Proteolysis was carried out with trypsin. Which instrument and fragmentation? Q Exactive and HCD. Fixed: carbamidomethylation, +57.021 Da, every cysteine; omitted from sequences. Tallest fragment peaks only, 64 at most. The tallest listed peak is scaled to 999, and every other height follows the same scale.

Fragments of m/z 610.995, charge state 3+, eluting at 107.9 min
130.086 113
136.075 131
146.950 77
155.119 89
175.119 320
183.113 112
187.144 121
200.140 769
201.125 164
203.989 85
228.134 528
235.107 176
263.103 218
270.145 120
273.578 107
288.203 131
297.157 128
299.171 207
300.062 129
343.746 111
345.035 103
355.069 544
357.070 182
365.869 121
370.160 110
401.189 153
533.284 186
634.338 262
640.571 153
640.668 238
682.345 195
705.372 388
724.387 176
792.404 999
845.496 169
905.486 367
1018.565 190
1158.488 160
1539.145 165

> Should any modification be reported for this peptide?
No, none to report.

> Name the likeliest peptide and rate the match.
NIANPTAMLLSATNMLR (prob. 99%)

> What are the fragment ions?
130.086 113 unknown
136.075 131 unknown
146.950 77 unknown
155.119 89 unknown
175.119 320 y_1+
183.113 112 int LS-H2O
187.144 121 unknown
200.140 769 a_2+
201.125 164 int LS
203.989 85 unknown
228.134 528 b_2+
235.107 176 unknown
263.103 218 unknown
270.145 120 int PTA
273.578 107 unknown
288.203 131 y_2+
297.157 128 unknown
299.171 207 b_3+
300.062 129 unknown
343.746 111 unknown
345.035 103 unknown
355.069 544 unknown
357.070 182 unknown
365.869 121 unknown
370.160 110 unknown
401.189 153 unknown
533.284 186 y_4+
634.338 262 y_5+
640.571 153 unknown
640.668 238 unknown
682.345 195 b_7+
705.372 388 y_6+
724.387 176 unknown
792.404 999 y_7+
845.496 169 unknown
905.486 367 y_8+
1018.565 190 y_9+
1158.488 160 unknown
1539.145 165 unknown